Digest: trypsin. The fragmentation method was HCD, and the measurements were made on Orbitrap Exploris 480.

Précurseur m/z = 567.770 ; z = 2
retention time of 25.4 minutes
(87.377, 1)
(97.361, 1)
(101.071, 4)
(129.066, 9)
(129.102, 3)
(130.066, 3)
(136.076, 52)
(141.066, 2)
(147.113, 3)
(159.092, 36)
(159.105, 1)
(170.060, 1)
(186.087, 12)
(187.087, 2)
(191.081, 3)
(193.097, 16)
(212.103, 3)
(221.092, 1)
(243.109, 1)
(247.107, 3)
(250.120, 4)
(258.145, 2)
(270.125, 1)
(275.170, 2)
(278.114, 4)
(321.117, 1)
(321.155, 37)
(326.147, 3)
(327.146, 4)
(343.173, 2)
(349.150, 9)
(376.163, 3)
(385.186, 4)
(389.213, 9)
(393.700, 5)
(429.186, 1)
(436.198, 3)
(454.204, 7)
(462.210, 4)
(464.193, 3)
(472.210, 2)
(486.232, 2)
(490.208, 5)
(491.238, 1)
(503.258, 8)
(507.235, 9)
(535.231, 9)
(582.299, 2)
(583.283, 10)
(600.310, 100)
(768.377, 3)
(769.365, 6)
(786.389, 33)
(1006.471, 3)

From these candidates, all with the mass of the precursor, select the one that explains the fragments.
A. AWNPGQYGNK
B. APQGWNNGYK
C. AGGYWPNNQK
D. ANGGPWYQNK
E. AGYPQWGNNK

C

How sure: almost certain
Explained peaks: a_2 = 101.071; b_2 = 129.066; y_1-H2O = 129.102; immonium Y = 136.076; y_1 = 147.113; immonium W = 159.092; b_3 = 186.087; int GY-CO = 193.097; int PN = 212.103; int GY = 221.092; int NQ = 243.109; y_2-NH3 = 258.145; y_2 = 275.170; int GGY = 278.114; a_4 = 321.155; int PNN = 326.147; b_4 = 349.150; y_6-NH3++ = 385.186; y_3 = 389.213; y_6++ = 393.700; int PNNQ = 454.204; int GGYW = 464.193; y_4-NH3 = 486.232; y_4 = 503.258; a_5 = 507.235; b_5 = 535.231; y_5-NH3 = 583.283; y_5 = 600.310; y_6-NH3 = 769.365; y_6 = 786.389; y_8 = 1006.471